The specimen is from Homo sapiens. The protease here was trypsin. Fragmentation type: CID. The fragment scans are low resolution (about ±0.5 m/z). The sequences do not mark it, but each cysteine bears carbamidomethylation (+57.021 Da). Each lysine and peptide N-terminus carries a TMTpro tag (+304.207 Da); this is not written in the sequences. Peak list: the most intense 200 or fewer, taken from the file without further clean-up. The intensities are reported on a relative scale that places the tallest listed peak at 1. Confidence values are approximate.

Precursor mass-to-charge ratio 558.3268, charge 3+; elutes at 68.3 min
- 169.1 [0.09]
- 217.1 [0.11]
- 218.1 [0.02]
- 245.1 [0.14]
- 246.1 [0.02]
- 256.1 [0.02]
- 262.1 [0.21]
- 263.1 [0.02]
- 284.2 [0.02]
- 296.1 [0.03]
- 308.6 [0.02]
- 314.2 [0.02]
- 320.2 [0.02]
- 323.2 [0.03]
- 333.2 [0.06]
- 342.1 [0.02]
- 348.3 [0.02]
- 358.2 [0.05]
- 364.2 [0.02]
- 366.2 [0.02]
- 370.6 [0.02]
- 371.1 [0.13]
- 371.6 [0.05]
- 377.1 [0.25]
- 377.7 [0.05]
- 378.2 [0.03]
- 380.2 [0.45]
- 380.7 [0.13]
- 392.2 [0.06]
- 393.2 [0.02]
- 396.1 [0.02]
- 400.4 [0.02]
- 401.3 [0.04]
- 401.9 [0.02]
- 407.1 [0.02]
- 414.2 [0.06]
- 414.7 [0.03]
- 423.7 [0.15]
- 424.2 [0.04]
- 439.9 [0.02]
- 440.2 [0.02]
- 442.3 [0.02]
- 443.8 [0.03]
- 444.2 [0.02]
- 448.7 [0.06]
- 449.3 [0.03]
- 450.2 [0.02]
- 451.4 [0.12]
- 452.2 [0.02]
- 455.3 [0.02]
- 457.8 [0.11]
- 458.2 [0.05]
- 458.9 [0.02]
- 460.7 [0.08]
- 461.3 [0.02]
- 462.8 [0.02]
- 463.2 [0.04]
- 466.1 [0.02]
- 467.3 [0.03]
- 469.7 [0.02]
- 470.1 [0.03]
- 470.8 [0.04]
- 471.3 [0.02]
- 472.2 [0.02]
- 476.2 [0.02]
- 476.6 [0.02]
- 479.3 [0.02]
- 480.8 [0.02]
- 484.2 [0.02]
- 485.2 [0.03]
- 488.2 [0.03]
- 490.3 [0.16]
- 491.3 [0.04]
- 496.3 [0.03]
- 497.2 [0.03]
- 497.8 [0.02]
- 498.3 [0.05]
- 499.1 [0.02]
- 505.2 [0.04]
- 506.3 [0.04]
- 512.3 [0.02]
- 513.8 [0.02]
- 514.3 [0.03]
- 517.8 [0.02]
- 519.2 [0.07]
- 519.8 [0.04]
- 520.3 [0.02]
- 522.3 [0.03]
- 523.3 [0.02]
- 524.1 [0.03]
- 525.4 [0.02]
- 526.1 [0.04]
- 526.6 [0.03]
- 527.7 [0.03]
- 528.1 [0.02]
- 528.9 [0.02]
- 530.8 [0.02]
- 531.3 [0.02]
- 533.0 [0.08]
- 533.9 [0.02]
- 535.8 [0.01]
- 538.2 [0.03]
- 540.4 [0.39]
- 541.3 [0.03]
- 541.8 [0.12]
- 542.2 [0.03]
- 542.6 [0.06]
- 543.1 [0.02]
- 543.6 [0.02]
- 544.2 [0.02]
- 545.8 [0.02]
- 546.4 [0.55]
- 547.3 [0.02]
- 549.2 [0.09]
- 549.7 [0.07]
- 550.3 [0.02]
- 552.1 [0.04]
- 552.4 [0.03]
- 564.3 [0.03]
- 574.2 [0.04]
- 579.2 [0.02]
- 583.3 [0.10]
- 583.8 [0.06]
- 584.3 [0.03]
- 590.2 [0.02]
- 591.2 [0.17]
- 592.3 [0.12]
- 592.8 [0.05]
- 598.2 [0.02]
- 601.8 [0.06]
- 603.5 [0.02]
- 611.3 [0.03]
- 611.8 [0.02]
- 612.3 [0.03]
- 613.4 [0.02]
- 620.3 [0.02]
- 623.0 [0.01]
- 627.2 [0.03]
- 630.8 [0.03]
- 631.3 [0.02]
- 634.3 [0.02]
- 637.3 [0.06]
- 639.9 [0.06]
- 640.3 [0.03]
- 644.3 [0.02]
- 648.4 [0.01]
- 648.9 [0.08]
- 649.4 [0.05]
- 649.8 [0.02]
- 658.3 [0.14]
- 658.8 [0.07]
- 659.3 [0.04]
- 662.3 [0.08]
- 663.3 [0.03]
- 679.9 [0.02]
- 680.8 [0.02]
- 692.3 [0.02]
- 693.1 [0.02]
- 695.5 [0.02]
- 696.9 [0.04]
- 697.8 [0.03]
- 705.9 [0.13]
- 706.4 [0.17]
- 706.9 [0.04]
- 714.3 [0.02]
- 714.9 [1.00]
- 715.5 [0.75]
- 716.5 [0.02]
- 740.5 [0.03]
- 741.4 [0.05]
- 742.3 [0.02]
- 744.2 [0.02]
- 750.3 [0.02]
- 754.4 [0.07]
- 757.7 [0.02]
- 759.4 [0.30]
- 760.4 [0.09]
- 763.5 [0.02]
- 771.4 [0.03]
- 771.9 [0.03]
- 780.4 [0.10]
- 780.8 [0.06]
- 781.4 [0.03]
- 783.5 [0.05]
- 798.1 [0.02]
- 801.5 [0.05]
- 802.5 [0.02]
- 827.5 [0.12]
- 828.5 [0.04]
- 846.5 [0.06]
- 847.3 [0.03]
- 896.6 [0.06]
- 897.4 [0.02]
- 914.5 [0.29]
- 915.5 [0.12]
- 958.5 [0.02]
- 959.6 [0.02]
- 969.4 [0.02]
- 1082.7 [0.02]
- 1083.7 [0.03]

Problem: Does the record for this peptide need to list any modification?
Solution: No, none to report.

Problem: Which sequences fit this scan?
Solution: SINHASLISALSR - 0.95

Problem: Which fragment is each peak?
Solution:
380.2 y7^2
759.4 y7
914.5 b6
262.1 y2
591.2 a3
706.4 b11^2
423.7 y8^2
245.1 y2-NH3
915.5 b6 13C
827.5 b5
457.8 b6^2
760.4 y7 13C
846.5 y8
392.2 b1
828.5 b5 13C
847.3 y8 13C
393.2 b1 13C

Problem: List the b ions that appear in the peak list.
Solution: b1, b5, b6 and b11.

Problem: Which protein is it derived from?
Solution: Exportin-6 (XPO6, Q96QU8), residues 748 to 760.

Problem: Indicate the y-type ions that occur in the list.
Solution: y2, y7 and y8.

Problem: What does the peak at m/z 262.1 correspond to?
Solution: Assignment for m/z 262.1: y2, i.e. the last 2 residues (SR), charge 1+.